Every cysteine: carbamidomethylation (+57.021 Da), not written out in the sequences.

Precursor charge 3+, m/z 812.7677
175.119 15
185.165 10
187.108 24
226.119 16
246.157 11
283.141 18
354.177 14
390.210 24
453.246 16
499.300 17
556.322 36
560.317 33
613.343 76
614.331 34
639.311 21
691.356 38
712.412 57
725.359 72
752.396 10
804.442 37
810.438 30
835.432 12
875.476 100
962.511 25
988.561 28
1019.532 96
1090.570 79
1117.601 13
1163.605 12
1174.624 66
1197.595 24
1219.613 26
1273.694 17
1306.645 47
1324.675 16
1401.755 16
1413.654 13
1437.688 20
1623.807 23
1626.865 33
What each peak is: 175.119 is y1 | 246.157 is y2 | 499.300 is y5 | 556.322 is y6 | 613.343 is y7 | 712.412 is y8 | 875.476 is y9 | 988.561 is y10 | 1117.601 is y11 | 1174.624 is y12 | 1273.694 is y13 | 1401.755 is y15 | 1626.865 is y17 | 810.438 is b9 | 1163.605 is b13 | 185.165 is a2 | 226.119 is int PQ | 283.141 is int PQG | 354.177 is int PQGA | 453.246 is int PQGAV
Call: VLDASGAPVPQGAVGELYVGGPGVAR [99%]
PTMs: none | Chemical formula: C108H174N30O34 | Precursor mass error: +0.2 ppm | Matched intensity: 47% | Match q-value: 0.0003 | Source protein: Linear gramicidin synthase subunit B (lgrB1, A0ABY3YSQ8) | Protein positions: 1775-1800

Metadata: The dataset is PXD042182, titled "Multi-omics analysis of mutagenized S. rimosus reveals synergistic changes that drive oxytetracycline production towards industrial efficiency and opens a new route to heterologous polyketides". Species sampled: Streptomyces rimosus subsp. rimosus. The proteins underwent trypsin digestion. Data acquired on Q Exactive HF. Fragments with a clear isotope pattern were recalculated as singly charged ions.